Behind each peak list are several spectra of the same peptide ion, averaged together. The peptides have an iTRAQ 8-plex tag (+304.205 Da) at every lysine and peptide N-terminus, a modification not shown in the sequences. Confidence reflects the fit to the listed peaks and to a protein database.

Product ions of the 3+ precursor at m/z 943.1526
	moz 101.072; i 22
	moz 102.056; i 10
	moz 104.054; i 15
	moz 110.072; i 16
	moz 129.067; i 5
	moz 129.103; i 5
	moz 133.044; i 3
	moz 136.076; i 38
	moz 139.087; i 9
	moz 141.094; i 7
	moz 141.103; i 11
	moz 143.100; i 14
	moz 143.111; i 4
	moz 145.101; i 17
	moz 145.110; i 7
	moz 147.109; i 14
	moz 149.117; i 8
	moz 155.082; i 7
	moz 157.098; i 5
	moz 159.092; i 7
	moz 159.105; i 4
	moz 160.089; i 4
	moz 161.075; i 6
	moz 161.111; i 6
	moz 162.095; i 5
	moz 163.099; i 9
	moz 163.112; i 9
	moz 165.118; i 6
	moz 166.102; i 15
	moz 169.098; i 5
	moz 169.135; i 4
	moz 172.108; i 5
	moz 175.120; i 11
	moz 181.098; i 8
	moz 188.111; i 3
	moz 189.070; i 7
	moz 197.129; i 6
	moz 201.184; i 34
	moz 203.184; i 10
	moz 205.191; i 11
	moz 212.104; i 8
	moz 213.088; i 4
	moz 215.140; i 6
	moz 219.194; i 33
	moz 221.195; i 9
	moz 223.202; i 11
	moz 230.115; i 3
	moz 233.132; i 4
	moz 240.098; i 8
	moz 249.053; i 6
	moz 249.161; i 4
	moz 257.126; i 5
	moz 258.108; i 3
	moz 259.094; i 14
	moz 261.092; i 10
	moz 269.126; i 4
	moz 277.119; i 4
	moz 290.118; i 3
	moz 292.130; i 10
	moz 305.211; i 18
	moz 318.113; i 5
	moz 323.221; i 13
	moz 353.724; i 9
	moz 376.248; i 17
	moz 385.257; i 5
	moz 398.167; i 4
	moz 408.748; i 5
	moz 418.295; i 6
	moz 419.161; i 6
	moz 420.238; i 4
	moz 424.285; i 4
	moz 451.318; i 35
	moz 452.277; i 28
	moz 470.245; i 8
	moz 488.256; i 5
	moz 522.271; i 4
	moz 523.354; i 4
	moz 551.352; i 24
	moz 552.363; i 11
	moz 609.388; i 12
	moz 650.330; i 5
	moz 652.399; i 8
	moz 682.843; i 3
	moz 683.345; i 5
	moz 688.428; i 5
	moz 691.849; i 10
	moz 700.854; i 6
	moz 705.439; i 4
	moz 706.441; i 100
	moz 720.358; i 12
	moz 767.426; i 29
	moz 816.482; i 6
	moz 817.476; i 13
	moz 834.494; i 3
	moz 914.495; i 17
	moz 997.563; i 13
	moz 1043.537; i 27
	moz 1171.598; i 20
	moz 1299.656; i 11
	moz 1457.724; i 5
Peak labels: 451.318 [y1 +K], 552.363 [y2 +T], 609.388 [y3 +G], 706.441 [y4 +P], 353.724 [y4++], 834.494 [y5 +Q], 997.563 [y6 +Y], 452.277 [b1 +F], 551.352 [b2 +V], 652.399 [b3 +T], 767.426 [b4 +D], 914.495 [b5 +F], 1043.537 [b6 +E], 1171.598 [b7 +Q], 1299.656 [b8 +Q], 1457.724 [b10 +TG], 688.428 [y4-H2O], 816.482 [y5-H2O], 817.476 [y5-NH3], 408.748 [y5-H2O++], 424.285 [a1], 523.354 [a2], 155.082 [int(PG)], 161.075 [int(GM-CO)], 189.070 [int(GM)], 212.104 [int(QT-H2O)], 230.115 [int(QT)], 240.098 [int(EQ-H2O)], 257.126 [int(QQ)], 258.108 [int(EQ)], 261.092 [int(ME)], 277.119 [int(FE)], 290.118 [int(TGM)], 292.130 [int(YQ)], 318.113 [int(GME)], 419.161 [int(TGME)], 101.072 [imm Q], 102.056 [imm E], 104.054 [imm M], 136.076 [imm Y], 305.211 [intact tag]
What it could be:
1) FVTDFEQQTGMEIYQPGTK (prob. 0.99)
Mods: only the fixed ones
Elemental formula: C113[13C]14H195N29[15N]2O39S
Theoretical neutral mass: 2826.4360 Da
Residues the ladder does not order: T9-G10, M11-I13

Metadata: The sample comes from Escherichia coli. Fragmentation was done with HCD.